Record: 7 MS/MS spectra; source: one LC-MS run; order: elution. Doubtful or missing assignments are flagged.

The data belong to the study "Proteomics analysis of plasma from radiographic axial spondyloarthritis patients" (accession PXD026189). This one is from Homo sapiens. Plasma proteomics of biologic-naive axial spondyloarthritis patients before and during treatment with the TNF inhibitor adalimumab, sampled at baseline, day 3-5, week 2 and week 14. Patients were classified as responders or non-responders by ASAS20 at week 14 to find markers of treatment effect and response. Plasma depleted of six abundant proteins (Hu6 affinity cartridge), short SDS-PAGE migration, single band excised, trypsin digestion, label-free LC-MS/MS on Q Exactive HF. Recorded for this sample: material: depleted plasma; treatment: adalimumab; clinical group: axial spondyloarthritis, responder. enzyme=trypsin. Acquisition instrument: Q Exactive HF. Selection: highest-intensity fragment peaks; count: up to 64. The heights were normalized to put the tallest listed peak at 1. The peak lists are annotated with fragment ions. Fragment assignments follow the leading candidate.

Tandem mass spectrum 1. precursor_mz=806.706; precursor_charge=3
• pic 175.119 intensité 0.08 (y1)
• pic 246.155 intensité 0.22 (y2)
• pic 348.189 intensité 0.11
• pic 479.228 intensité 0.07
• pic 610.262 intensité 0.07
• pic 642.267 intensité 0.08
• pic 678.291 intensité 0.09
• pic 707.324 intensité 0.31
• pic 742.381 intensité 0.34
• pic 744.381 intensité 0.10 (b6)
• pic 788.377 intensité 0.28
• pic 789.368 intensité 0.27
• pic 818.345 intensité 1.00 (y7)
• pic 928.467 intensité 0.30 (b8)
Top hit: IRLC(cam)NSPSPQM(ox)N(deam)GKPC(cam)EGEAR (confidence 65%) or IRLC(cam)NSPSPQM(ox)NGKPC(cam)EGEAR at M+1 (confidence 20%) or something else (confidence 15%)
Either deamidation, or the instrument picked a heavier isotope.

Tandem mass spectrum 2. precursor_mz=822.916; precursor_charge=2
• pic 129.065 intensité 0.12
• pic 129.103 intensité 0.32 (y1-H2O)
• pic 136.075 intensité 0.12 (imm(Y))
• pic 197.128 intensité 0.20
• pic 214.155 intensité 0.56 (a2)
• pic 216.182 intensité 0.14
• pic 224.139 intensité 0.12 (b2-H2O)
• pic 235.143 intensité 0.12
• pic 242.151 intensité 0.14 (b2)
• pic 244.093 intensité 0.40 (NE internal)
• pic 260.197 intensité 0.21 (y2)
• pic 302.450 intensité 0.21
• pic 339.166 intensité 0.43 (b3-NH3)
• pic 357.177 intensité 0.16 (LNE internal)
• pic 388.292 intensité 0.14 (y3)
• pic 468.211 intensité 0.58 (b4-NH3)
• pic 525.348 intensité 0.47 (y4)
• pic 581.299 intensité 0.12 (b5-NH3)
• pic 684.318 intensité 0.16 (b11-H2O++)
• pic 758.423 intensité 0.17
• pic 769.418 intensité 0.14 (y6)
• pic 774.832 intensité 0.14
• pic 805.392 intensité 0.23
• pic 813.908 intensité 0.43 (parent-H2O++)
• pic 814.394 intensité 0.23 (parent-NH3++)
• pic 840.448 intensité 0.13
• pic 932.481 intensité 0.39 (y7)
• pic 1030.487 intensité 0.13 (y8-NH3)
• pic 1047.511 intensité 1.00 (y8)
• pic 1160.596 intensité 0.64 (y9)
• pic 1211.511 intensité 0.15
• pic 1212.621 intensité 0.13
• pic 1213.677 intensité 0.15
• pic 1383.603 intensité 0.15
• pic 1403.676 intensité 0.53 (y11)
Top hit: QLNEIN(deam)YEDHKLK (confidence 99%)

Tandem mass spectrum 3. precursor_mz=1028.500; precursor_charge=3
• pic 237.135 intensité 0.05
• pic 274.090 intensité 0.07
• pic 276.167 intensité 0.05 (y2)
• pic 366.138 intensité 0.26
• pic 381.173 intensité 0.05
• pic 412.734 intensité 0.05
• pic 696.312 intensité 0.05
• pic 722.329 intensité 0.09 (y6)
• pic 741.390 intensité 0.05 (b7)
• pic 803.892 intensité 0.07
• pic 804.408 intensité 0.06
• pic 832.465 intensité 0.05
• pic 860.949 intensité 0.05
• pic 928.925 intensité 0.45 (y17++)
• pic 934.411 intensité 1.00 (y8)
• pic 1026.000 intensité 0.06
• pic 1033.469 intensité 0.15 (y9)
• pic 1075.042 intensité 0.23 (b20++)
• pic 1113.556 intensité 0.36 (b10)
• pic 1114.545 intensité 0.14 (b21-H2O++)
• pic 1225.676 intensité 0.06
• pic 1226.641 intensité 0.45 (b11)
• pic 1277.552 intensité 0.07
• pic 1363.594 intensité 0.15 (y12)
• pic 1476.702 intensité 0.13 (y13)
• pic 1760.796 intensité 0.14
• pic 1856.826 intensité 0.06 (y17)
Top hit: LGREGVQ(deam)KEDIPPADLSDQVPDTESETR at M+1 (confidence 90%)

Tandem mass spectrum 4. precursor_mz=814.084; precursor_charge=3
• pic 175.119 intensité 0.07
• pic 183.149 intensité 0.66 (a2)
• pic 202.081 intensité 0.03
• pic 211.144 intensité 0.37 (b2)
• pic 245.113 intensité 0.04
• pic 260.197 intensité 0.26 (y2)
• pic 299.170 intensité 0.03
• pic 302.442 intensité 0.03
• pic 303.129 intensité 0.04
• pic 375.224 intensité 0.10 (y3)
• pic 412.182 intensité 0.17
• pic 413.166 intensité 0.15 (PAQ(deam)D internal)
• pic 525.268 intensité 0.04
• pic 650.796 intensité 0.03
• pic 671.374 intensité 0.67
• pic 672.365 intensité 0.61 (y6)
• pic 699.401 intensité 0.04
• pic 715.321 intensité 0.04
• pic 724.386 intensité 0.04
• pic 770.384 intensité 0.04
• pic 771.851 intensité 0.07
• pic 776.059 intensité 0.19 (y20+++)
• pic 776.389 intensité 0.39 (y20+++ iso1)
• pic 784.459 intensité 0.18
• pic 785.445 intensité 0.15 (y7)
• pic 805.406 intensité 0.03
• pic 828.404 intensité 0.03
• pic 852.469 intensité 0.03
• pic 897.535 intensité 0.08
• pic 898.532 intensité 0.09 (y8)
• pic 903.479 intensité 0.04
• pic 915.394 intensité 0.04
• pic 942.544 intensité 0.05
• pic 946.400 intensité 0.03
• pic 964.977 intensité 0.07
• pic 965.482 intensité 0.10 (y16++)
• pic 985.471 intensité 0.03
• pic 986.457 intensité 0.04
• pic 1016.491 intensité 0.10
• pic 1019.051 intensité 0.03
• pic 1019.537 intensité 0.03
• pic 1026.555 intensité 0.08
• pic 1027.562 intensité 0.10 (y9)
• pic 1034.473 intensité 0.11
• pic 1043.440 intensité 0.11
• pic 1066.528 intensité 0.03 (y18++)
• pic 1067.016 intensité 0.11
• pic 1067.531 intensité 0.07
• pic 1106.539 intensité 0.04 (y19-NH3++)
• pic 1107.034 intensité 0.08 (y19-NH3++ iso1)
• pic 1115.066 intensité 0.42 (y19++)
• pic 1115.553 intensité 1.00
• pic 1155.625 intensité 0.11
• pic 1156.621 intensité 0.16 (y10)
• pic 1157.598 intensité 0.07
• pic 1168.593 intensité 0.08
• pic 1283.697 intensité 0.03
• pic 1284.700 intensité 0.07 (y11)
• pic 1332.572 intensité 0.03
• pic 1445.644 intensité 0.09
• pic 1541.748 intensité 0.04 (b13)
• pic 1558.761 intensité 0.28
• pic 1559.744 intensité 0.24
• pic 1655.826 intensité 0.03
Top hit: LPPTTTC(cam)QQQKEELLPAQ(deam)DIK at M+1 (confidence 30%) or LPPTTTC(cam)QQ(deam)QKEELLPAQ(deam)DIK (confidence 15%) or LPPTTTC(cam)Q(deam)QQKEELLPAQ(deam)DIK (confidence 15%) or LPPTTTC(cam)QQQ(deam)KEELLPAQ(deam)DIK (confidence 10%) or something else (confidence 30%)

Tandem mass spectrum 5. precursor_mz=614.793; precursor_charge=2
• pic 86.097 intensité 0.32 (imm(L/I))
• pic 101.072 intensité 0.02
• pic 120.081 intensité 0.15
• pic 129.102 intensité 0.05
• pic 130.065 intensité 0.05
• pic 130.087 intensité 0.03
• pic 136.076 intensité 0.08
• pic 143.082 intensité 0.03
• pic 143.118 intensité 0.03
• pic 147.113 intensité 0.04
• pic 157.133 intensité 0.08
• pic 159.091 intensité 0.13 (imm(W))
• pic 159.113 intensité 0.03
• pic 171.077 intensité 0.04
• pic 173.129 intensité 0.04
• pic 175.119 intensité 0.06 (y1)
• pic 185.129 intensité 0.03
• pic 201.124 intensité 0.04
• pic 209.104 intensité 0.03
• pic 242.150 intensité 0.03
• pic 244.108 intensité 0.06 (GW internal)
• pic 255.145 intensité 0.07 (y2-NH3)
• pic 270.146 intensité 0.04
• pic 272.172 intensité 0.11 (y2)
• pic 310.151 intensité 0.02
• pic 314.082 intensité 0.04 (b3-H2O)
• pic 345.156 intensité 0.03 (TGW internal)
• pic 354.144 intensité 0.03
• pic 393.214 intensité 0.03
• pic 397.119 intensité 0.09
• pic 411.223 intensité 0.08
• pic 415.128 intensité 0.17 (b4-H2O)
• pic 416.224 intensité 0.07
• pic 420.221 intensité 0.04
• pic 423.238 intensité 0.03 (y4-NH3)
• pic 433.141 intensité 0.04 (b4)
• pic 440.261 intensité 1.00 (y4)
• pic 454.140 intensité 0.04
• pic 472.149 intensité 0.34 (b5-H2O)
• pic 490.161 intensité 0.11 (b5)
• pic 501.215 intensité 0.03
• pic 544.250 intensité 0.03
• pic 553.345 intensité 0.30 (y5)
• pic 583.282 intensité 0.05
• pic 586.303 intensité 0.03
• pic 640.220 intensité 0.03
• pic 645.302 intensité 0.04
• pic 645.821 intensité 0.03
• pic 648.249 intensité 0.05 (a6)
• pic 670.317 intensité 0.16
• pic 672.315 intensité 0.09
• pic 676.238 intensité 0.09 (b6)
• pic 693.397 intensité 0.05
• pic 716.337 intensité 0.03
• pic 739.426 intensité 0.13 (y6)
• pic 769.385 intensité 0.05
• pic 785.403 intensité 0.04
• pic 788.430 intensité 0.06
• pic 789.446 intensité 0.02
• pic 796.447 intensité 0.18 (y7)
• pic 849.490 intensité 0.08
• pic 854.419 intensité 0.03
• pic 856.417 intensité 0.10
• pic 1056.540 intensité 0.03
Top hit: C(pyrocam)TSTGWIPAPR (confidence 70%) or something else (confidence 30%)

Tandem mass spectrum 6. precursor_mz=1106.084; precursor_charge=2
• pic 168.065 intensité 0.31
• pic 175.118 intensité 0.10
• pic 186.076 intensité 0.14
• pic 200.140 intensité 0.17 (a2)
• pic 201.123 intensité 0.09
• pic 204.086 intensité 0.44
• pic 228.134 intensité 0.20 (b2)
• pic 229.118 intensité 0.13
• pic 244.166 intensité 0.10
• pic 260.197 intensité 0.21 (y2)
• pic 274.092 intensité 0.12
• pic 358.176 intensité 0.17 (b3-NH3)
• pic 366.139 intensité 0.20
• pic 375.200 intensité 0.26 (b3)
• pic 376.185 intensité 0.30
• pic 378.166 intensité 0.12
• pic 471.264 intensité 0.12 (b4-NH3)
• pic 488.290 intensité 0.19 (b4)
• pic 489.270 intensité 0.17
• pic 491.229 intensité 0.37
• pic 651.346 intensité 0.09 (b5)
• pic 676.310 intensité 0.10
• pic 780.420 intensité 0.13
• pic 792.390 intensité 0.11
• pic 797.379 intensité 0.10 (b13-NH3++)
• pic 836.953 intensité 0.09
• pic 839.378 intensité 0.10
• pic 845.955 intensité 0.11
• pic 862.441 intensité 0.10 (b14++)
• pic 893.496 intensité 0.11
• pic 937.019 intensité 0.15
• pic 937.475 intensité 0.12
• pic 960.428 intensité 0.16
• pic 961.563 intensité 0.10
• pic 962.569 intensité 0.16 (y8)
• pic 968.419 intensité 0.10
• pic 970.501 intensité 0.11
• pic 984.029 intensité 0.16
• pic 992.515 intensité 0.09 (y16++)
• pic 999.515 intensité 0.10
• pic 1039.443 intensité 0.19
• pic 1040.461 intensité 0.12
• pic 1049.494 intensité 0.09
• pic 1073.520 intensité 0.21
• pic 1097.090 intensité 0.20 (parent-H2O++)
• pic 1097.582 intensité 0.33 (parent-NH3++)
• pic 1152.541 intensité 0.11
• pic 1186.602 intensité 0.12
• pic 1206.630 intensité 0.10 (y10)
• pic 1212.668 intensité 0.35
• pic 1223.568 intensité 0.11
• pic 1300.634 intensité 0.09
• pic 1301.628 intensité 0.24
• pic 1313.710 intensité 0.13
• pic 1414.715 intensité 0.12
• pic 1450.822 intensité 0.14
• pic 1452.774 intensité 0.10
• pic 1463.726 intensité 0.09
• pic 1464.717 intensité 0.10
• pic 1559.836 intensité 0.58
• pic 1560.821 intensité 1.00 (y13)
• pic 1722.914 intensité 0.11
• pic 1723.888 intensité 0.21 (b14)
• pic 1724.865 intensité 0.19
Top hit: QVFLYPEKDEPTYILN(deam)IK (confidence 60%) or something else (confidence 40%)

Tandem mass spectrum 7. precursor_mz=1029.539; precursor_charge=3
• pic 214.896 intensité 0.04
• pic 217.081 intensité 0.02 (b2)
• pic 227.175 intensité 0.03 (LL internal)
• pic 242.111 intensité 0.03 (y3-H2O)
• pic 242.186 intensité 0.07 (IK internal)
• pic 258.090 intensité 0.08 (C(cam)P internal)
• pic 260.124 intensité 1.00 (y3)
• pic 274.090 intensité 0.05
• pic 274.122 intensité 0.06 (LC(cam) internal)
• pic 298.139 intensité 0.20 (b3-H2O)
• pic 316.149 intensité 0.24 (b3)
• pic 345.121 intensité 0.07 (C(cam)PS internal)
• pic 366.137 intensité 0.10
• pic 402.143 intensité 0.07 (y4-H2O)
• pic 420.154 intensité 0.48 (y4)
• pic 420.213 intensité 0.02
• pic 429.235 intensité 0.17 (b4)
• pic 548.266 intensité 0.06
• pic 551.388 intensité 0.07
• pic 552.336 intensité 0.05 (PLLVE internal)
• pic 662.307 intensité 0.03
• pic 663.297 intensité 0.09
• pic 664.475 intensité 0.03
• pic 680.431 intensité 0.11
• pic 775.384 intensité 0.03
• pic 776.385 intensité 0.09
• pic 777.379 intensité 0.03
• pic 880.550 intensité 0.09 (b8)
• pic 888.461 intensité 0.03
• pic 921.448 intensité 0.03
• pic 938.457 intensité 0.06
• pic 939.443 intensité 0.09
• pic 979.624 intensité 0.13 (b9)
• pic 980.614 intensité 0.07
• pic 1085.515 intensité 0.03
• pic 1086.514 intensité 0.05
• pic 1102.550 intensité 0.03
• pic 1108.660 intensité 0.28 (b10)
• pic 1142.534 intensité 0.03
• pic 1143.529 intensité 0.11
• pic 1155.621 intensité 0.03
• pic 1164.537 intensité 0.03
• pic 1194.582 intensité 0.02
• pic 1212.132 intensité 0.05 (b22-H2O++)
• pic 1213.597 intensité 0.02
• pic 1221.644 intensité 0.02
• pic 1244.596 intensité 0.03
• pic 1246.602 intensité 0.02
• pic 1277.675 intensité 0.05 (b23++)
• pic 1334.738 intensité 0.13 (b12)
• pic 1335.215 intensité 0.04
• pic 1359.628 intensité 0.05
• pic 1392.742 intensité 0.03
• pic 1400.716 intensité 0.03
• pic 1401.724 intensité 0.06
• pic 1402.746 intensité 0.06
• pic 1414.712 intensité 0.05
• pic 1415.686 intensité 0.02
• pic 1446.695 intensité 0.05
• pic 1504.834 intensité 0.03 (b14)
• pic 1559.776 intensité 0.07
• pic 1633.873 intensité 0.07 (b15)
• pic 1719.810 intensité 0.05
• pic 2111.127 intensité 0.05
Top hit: DTVIKPLLVEPEGLEKETTFNSLLC(cam)PSG (confidence 90%)